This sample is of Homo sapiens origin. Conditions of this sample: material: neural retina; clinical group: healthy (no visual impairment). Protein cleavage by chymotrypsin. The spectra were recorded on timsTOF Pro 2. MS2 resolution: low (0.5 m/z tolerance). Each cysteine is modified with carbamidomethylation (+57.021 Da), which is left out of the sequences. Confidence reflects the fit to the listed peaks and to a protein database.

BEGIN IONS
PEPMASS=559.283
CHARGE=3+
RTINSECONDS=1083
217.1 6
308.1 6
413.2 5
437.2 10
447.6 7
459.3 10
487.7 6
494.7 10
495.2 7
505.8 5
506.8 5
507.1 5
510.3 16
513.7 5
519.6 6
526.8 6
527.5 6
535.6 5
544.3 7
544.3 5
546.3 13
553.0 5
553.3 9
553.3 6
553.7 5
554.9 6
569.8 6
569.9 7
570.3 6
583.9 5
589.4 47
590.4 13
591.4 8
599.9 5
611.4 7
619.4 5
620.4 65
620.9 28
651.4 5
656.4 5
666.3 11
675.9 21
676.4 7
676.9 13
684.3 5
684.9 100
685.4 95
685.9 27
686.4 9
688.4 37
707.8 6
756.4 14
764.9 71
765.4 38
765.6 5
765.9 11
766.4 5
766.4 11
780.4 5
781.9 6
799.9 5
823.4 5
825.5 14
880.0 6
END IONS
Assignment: FCETGAGKHVPRAVF
Est. probability: 99%
Molecular formula: C75H114N22O20S
Matched intensity: 49%
Source protein: Tubulin alpha-4A chain (TUBA4A, P68366)
Organism: Homo sapiens
Precursor neutral mass: 1674.827 Da
Residues whose order the peaks leave open: G5-A6, G7-K8, P11-F15
Matched peaks: [(684.9, "y13++"), (764.9, "y14++"), (620.4, "y12++"), (589.4, "y5"), (688.4, "y6"), (675.9, "y13-H2O++"), (510.3, "y14+++ or a4"), (825.5, "y7"), (590.4, "y5 M+1"), (666.3, "b6"), (494.7, "b9++"), (437.2, "b3"), (553.3, "prec-H2O+++"), (544.3, "b10++"), (569.9, "y11++"), (308.1, "b2"), (505.8, "y9++")]